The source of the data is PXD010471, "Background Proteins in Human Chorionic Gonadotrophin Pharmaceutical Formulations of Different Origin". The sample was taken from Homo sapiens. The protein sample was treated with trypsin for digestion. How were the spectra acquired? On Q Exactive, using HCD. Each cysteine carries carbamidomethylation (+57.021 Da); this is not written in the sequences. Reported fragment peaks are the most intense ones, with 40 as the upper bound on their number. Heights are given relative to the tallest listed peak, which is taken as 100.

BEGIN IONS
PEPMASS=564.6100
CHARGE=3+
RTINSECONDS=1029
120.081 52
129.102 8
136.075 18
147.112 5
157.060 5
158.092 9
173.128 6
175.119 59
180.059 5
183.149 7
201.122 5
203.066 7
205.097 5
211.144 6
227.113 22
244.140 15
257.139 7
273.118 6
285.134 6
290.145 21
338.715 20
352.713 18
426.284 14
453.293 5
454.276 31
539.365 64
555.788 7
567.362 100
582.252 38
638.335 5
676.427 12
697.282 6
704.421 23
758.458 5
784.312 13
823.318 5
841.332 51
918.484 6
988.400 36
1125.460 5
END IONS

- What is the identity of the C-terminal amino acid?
  Arginine, i.e. R.

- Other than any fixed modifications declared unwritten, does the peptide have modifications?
  No, none.

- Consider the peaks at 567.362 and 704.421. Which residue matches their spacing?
  The residue mass of histidine (H) is 137.059, which matches the gap of 137.059.

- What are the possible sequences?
  SRPIIHFGSDYEDR [99%]

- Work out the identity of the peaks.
  * 175.12 = y1
* 290.15 = y2
* 582.25 = y4
* 697.28 = y5
* 784.31 = y6
* 841.33 = y7
* 988.40 = y8
* 1125.46 = y9
* 244.14 = b2
* 454.28 = b4
* 567.36 = b5
* 704.42 = b6
* 352.71 = b6²⁺
* 555.79 = b10²⁺
* 158.09 = y1-NH3
* 273.12 = y2-NH3
* 823.32 = y7-H2O
* 227.11 = b2-NH3
* 426.28 = a4
* 539.37 = a5
* 676.43 = a6
* 183.15 = internal PI-CO
* 203.07 = internal SD
* 205.10 = internal FG
* 211.14 = internal PI
* 257.14 = internal HF-CO
* 285.13 = internal HF
* 120.08 = imm(F)
* 136.08 = imm(Y)

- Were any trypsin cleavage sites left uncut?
  No, none.

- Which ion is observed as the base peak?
  The ion b5 gives the peak at m/z 567.362; it corresponds to the first 5 residues (SRPII), charge 1+.

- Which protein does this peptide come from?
  Major prion protein (PRNP, P04156), residues 135 to 148.